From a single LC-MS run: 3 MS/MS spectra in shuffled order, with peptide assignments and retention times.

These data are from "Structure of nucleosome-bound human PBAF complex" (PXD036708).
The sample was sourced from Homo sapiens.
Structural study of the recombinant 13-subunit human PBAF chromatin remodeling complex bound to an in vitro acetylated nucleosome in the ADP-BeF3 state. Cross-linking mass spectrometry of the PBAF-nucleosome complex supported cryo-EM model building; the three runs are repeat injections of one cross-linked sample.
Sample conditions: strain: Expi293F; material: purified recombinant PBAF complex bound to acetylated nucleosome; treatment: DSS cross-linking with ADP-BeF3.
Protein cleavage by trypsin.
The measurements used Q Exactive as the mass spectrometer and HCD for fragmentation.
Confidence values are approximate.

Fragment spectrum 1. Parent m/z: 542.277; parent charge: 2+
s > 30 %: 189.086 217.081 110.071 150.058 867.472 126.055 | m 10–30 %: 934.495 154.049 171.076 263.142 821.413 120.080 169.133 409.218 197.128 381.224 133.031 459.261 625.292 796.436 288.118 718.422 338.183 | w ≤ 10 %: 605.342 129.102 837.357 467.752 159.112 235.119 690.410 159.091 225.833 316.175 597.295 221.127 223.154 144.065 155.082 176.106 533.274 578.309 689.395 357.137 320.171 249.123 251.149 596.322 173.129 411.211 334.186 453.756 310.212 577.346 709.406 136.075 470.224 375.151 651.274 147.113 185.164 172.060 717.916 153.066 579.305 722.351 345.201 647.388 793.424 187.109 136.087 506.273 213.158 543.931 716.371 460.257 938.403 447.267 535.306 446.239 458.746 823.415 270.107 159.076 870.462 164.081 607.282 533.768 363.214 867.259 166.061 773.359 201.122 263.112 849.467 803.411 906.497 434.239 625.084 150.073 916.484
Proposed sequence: SEASLHPVLM
Posterior probability: 0.99
Close rivals: none found
Fragment matches:
immonium H: 110.071
y1: 150.058
int AS: 159.076
int PV-CO: 169.133
int SL-CO: 173.129
int VL-CO: 185.164
a2: 189.086
int PV: 197.128
int SL: 201.122
int VL: 213.158
b2: 217.081
int LH-CO: 223.154
int HP: 235.119
int LH: 251.149
y2: 263.142
b3-H2O: 270.107
b3: 288.118
int PVL: 310.212
int SLH-H2O: 320.171
int HPV: 334.186
int SLH: 338.183
b4-H2O: 357.137
b4: 375.151
int ASLH: 409.218
b8²⁺: 411.211
y8²⁺: 434.239
int LHPV: 447.267
b9-H2O²⁺: 458.746
y4: 459.261
b9²⁺: 467.752
b5-H2O: 470.224
precursor-H2O²⁺: 533.274
precursor-NH3²⁺: 533.768
y5: 596.322
a6: 597.295
b6-H2O: 607.282
b6: 625.292
y6: 709.406
b7: 722.351
y7: 796.436
b8-H2O: 803.411
b8: 821.413
y8-H2O: 849.467
y8: 867.472
a9: 906.497
b9-H2O: 916.484
b9: 934.495
tR = 51.5 min

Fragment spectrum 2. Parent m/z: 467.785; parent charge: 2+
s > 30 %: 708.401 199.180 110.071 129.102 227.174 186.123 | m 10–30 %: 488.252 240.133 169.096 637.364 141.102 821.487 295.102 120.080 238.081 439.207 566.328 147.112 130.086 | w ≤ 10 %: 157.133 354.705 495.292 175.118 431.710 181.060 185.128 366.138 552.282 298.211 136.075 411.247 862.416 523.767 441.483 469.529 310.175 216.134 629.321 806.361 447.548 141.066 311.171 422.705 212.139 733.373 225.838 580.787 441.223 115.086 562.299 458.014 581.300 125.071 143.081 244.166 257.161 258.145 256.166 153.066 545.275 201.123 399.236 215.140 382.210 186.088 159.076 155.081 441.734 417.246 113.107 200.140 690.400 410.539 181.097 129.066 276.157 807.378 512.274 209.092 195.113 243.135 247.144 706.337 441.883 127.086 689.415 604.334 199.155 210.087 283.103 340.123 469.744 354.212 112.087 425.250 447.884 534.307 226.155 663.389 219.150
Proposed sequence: ILAAAK(cam)YK
Posterior probability: 0.90
Close rivals: none found
Fragment matches:
y1-H2O: 129.102
y1-NH3: 130.086
immonium Y: 136.075
y1: 147.112
a2: 199.180
b2: 227.174
int LAA: 256.166
b3: 298.211
y2: 310.175
y6²⁺: 354.705
int AAAK(cam): 399.236
y7²⁺: 411.247
y3: 495.292
y4: 566.328
y5: 637.364
y6: 708.401
y7: 821.487
tR = 15.1 min

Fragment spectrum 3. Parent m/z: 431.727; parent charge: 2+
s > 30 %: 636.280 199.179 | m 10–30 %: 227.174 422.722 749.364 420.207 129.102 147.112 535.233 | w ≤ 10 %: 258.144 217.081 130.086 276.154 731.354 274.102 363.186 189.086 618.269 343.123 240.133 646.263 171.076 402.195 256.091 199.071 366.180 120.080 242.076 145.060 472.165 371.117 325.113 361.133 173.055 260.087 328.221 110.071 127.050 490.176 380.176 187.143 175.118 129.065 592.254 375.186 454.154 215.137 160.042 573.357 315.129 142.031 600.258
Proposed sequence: LLTDGSEK
Posterior probability: 0.99
Close rivals: none found
Fragment matches:
int GS-H2O: 127.050
y1-H2O: 129.102
y1-NH3: 130.086
int GS: 145.060
y1: 147.112
int DG: 173.055
int LT-CO: 187.143
int TD-CO: 189.086
int TD-H2O: 199.071
a2: 199.179
int LT: 215.137
int TD: 217.081
b2: 227.174
int DGS-H2O: 242.076
int TDG-H2O: 256.091
y2-H2O: 258.144
int DGS: 260.087
int TDG: 274.102
y2: 276.154
b3: 328.221
int TDGS: 361.133
y3: 363.186
y7-H2O²⁺: 366.180
y7²⁺: 375.186
y4-H2O: 402.195
y4: 420.207
precursor-H2O²⁺: 422.722
y5: 535.233
y6-H2O: 618.269
y6: 636.280
y7-H2O: 731.354
y7: 749.364
tR = 29.2 min